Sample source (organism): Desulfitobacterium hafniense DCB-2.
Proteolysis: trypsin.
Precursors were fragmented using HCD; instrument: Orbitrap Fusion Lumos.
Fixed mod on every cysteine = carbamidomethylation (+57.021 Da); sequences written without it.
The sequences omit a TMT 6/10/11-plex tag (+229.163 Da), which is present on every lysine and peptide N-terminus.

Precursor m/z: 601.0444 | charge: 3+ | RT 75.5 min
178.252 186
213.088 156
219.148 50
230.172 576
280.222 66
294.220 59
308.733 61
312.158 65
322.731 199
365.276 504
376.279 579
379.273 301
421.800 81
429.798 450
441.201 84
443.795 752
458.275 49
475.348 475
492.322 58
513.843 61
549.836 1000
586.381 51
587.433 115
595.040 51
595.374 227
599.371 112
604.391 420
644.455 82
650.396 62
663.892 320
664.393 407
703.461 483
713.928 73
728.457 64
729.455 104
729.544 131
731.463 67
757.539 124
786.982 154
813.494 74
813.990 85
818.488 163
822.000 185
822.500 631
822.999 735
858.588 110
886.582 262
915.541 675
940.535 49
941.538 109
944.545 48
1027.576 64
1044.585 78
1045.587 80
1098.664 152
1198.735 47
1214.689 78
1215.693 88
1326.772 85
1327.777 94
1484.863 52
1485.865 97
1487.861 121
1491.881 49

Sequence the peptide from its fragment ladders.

Precursor: m/z 601.0444; charge: 3+; neutral mass: 1800.111 Da.

y ladder, read from the C-terminal end, beginning with water plus a proton (19.018):
y1 376.279: +357.261 = K(+229.16)
y2 475.348: +99.069 = V
y3 604.391: +129.043 = E
y4 703.461: +99.070 = V
y5 818.488: +115.027 = D
y6 915.541: +97.053 = P
y7 1044.585: +129.044 = E
y9 1214.689: +170.104 = a mass that would fit A + V, or G + L/I
From the last y ion to the intact peptide (MH+): 586.43 = K(+229.16) with the terminal +229.16

The b series goes from the N-terminus, and its starting value is a proton (1.007):
b1 587.433: +586.426 = K(+229.16) with the terminal +229.16
b2 644.455: +57.022 = G
b3 757.539: +113.084 = L/I
b4 886.582: +129.043 = E
b6 1098.664: +212.082 = a mass that would fit D + P
b8 1326.772: +228.108 = a mass that would fit D + L/I, or E + V, or M + P
What remains between the final b ion and the whole peptide (MH+, less water)? 456.34 = a mass that would fit K(+229.16) + V

The matching sequence is KGIEPDVEVK, which has a calculated mass of 1800.097 Da. Telling L from I takes more than these masses.

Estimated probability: 99%
Explained peaks:
213.088	int(PD)
230.172	tag ion
294.220	b1²⁺
312.158	int(PDV)
322.731	b2²⁺
376.279	y1
379.273	b3²⁺
441.201	int(EPDV)
443.795	b4²⁺
458.275	y6²⁺
475.348	y2
492.322	b5²⁺
549.836	b6²⁺
586.381	y3-H2O
587.433	b1
595.040	p-H2O³⁺
595.374	p-NH3³⁺
599.371	b7²⁺
604.391	y3
644.455	b2
663.892	b8²⁺
664.393	b8²⁺ 13C
703.461	y4
729.544	a3
757.539	b3
818.488	y5
858.588	a4
886.582	b4
915.541	y6
1044.585	y7
1045.587	y7 13C
1098.664	b6
1214.689	y9
1215.693	y9 13C
1326.772	b8
1327.777	b8 13C